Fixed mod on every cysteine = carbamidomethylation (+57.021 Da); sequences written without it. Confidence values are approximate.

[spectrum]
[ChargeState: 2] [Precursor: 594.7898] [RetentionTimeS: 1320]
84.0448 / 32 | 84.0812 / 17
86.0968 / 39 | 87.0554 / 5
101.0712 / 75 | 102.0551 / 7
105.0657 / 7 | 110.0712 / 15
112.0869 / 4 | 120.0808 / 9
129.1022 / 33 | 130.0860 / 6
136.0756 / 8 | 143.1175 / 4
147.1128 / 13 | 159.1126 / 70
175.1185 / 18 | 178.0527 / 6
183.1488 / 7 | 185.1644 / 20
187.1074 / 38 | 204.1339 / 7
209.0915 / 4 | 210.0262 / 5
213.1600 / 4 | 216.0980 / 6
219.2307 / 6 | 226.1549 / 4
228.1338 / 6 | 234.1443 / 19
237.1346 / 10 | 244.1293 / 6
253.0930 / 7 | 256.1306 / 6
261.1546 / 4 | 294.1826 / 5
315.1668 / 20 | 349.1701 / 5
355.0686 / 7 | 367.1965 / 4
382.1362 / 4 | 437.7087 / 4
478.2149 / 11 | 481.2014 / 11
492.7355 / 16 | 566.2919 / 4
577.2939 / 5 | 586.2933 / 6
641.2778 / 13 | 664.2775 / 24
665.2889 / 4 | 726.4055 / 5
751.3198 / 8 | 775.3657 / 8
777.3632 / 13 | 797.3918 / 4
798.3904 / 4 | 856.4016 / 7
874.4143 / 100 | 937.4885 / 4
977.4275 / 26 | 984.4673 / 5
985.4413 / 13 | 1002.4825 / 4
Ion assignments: 84.0448 immonium E-H2O, 84.0812 immonium K-NH3, 86.0968 immonium L/I, 101.0712 immonium Q, 102.0551 immonium E, 129.1022 y1-H2O, 130.0860 y1-NH3, 147.1128 y1, 159.1126 a2, 187.1074 b2, 228.1338 internal VQ, 234.1443 y2, 315.1668 b3, 349.1701 y3, 437.7087 y8++, 478.2149 y4, 492.7355 y9-H2O++, 641.2778 internal PLADED, 664.2775 y6, 777.3632 y7, 856.4016 y8-H2O, 874.4143 y8, 984.4673 y9-H2O, 985.4413 y9-NH3, 1002.4825 y9
Peptide call: SVQPLADEDSK
Confidence in the match: 99%
Modified residues: none; Chemical formula: C49H81N13O21; Theoretical neutral mass: 1187.5670 Da; Matched intensity: 68%; Bond coverage: 8 of 10; Source protein: Dual specificity calcium/calmodulin-dependent 3',5'-cyclic nucleotide phosphodiesterase 1B (PDE1B, Q01064); Taxon: Homo sapiens; Observed mass: 1187.565 Da

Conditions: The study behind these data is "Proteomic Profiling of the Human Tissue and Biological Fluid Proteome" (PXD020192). Species: Homo sapiens. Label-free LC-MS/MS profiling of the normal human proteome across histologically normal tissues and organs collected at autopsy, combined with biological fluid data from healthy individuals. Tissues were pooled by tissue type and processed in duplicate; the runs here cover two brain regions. Conditions of this sample: material: frontal cortex; clinical group: normal. The proteins were cleaved with trypsin. Data were collected with HCD fragmentation on Q Exactive HF.